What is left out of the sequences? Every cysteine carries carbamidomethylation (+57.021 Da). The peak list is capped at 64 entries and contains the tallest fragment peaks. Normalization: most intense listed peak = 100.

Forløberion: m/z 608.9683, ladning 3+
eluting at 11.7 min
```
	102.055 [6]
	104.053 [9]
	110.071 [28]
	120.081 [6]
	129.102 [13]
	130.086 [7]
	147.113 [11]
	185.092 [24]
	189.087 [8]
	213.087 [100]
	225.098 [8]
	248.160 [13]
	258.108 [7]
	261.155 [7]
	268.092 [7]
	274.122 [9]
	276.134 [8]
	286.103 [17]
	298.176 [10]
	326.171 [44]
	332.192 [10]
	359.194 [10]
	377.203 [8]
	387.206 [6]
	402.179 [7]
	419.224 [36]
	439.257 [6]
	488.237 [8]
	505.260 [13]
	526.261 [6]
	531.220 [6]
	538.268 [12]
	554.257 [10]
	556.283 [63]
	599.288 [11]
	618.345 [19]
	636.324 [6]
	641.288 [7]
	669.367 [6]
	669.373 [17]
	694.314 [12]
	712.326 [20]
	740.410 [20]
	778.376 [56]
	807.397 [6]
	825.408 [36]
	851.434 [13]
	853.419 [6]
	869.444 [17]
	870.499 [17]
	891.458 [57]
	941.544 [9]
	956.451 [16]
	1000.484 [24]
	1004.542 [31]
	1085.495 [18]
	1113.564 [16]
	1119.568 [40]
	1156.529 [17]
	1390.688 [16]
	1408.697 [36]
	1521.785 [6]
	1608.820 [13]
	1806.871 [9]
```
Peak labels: 102.055 imm(E); 104.053 imm(M); 110.071 imm(H); 129.102 y1-H2O; 130.086 y1-NH3; 147.113 y1; 189.087 a2; 225.098 internal-HS; 261.155 y3; 286.103 b3-H2O; 332.192 y4; 419.224 y5; 526.261 a5; 538.268 y6-H2O; 554.257 b5; 556.283 y6; 636.324 y13++; 641.288 b6; 669.367 y7; 694.314 b7-H2O; 712.326 b7; 740.410 y8; 807.397 b8-H2O; 825.408 b8; 851.434 y9-H2O; 869.444 y9; 956.451 b9; 1000.484 y10; 1085.495 b10; 1113.564 y11; 1156.529 b11; 1390.688 y14-H2O; 1408.697 y14; 1521.785 y15; 1608.820 y16
First choice: DTSLHSALMEAIHSAGGK
Assignment confidence: 99%
Chemical formula: C76H125N23O27S
Precursor mass error: -0.3 ppm
Matched intensity: 50%
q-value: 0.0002
Precursor neutral mass: 1823.883 Da

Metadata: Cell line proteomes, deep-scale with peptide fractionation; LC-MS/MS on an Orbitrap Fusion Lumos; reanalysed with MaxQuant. The digestion used trypsin. Acquisition instrument: Orbitrap Fusion Lumos.